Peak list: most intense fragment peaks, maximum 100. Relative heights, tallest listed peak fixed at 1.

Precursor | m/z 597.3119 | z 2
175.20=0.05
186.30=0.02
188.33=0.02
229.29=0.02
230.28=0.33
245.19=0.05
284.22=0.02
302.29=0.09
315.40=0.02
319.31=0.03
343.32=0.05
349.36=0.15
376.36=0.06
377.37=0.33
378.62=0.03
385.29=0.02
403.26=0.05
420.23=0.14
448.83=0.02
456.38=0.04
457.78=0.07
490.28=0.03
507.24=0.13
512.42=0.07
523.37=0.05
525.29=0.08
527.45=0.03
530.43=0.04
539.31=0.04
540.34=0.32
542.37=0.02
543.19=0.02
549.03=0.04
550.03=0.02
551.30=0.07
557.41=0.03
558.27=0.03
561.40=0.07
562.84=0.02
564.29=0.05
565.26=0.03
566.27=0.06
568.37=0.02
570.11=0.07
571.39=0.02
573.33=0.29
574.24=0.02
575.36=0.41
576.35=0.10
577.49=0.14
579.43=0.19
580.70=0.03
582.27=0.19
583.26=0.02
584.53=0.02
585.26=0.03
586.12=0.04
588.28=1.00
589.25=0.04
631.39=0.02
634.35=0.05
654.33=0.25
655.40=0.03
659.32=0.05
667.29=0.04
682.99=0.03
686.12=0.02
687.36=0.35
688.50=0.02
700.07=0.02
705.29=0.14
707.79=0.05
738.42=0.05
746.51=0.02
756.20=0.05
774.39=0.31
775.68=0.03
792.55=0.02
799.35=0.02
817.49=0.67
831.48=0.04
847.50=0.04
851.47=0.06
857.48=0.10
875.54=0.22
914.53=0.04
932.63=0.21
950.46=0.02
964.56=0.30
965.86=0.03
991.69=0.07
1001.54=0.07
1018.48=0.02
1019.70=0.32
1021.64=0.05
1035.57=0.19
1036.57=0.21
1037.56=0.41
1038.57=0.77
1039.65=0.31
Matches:
  [TMT6plex]-FYFSTGSR | 0.99
Modified residues: a TMT 6/10/11-plex tag on the N-terminus | Error: +1.1 ppm | Share of listed intensity explained: 45% | Cleavages seen: 7 of 7 | Organism: Paratrimastix pyriformis | Measured neutral mass: 1192.609 Da | Residues the ladder does not order: none
Ion assignments: 588.28 = prec-H2O++ | 817.49 = y7 | 687.36 = b3 | 377.37 = b1 | 1019.70 = b7 | 540.34 = b2 | 774.39 = b4 | 654.33 = y6 | 875.54 = b5 | 932.63 = b6 | 349.36 = a1 | 420.23 = y4 | 507.24 = y5 | 857.48 = b5-H2O | 302.29 = y3-NH3 | 512.42 = a2 | 1001.54 = b7-H2O | 175.20 = y1 | 403.26 = y4-NH3 | 914.53 = b6-H2O | 490.28 = y5-NH3 | 655.40 = y6 M+1 | 319.31 = y3 | 688.50 = b3 M+1 | 799.35 = y7-H2O

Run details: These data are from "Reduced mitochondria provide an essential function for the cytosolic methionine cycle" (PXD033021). The biological source of the sample is Paratrimastix pyriformis. Experimental condition: material: cells; tmt channels: differential centrifugation subcellular fractions (LOPIT). Digest: trypsin. Fragmentation by CID; spectra measured on Orbitrap Fusion. Fragment tolerance: 0.5 m/z.